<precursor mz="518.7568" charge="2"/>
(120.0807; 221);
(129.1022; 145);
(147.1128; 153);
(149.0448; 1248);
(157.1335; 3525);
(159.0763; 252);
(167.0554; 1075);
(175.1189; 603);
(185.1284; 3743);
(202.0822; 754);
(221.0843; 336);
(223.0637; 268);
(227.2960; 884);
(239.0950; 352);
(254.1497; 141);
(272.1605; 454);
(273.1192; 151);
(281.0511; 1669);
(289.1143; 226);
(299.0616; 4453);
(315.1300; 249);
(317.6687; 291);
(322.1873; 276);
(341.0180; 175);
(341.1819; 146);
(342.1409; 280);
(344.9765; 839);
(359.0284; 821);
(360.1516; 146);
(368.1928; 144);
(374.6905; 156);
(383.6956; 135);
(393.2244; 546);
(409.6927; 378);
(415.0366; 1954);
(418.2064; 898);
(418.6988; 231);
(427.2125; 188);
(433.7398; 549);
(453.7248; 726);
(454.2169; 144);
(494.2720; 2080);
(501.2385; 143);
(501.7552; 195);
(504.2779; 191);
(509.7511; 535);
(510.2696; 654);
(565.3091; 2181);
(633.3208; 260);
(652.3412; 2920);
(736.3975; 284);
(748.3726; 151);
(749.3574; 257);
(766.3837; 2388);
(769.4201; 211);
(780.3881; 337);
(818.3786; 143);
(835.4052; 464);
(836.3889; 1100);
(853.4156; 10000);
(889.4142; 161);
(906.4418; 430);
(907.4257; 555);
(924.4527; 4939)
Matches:
  QQFEETVR (confidence 0.90)
Molecular formula: C44H69N13O16 | Calculated mass: 1035.4985 Da | Mass error: +0.5 ppm | Explained intensity: 4% | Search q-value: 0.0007 | Observed mass: 1035.499 Da | Order not fixed by the main ion series: E5-V7
Peak labels:
(120.0807; 221) <Imm-F>;
(129.1022; 145) <unassigned>;
(147.1128; 153) <unassigned>;
(149.0448; 1248) <unassigned>;
(157.1335; 3525) <unassigned>;
(159.0763; 252) <unassigned>;
(167.0554; 1075) <unassigned>;
(175.1189; 603) <y1>;
(185.1284; 3743) <unassigned>;
(202.0822; 754) <unassigned>;
(221.0843; 336) <unassigned>;
(223.0637; 268) <unassigned>;
(227.2960; 884) <unassigned>;
(239.0950; 352) <unassigned>;
(254.1497; 141) <unassigned>;
(272.1605; 454) <unassigned>;
(273.1192; 151) <unassigned>;
(281.0511; 1669) <unassigned>;
(289.1143; 226) <unassigned>;
(299.0616; 4453) <unassigned>;
(315.1300; 249) <unassigned>;
(317.6687; 291) <unassigned>;
(322.1873; 276) <unassigned>;
(341.0180; 175) <unassigned>;
(341.1819; 146) <unassigned>;
(342.1409; 280) <unassigned>;
(344.9765; 839) <unassigned>;
(359.0284; 821) <unassigned>;
(360.1516; 146) <unassigned>;
(368.1928; 144) <unassigned>;
(374.6905; 156) <unassigned>;
(383.6956; 135) <unassigned>;
(393.2244; 546) <unassigned>;
(409.6927; 378) <unassigned>;
(415.0366; 1954) <unassigned>;
(418.2064; 898) <unassigned>;
(418.6988; 231) <unassigned>;
(427.2125; 188) <unassigned>;
(433.7398; 549) <unassigned>;
(453.7248; 726) <unassigned>;
(454.2169; 144) <unassigned>;
(494.2720; 2080) <unassigned>;
(501.2385; 143) <unassigned>;
(501.7552; 195) <unassigned>;
(504.2779; 191) <y4>;
(509.7511; 535) <p-H2O²⁺>;
(510.2696; 654) <unassigned>;
(565.3091; 2181) <unassigned>;
(633.3208; 260) <y5>;
(652.3412; 2920) <unassigned>;
(736.3975; 284) <unassigned>;
(748.3726; 151) <unassigned>;
(749.3574; 257) <unassigned>;
(766.3837; 2388) <unassigned>;
(769.4201; 211) <unassigned>;
(780.3881; 337) <y6>;
(818.3786; 143) <unassigned>;
(835.4052; 464) <unassigned>;
(836.3889; 1100) <unassigned>;
(853.4156; 10000) <unassigned>;
(889.4142; 161) <unassigned>;
(906.4418; 430) <unassigned>;
(907.4257; 555) <unassigned>;
(924.4527; 4939) <unassigned>
Another precursor seems to contribute: IASNSATAFR [z=2] - b2 185.1284, b3 272.1605, y2 322.1873, y3 393.2244, y4 494.2720, y5 565.3091, y6 652.3412, y7 766.3837, y8 853.4156, y9 924.4527

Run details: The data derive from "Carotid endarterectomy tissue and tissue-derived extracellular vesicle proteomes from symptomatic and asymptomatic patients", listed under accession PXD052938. Sample from Homo sapiens. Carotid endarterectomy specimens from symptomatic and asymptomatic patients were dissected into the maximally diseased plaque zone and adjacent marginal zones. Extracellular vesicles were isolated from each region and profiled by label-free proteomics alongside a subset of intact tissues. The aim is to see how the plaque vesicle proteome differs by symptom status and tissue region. Enzyme: trypsin. Note that the data were acquired on Orbitrap Exploris 480 with HCD fragmentation.